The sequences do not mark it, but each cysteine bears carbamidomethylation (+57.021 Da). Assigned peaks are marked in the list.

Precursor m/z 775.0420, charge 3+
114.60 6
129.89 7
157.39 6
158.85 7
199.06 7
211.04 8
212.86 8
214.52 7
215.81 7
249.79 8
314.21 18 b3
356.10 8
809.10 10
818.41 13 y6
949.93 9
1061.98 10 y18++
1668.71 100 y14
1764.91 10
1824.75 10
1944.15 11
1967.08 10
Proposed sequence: ISLLLDPGSFMESDMFVEHR [low]

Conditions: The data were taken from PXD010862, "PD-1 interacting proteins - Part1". Taxonomy: Mus musculus. Sample details: material: CD4+ effector T cells; extract: Strep-Tactin affinity purification of PD-1 complexes. The proteins were cleaved with trypsin. Measurements were performed with Orbitrap Fusion Lumos as the instrument. Fragment m/z values are singly charged equivalents where a charge could be assigned, and as recorded otherwise.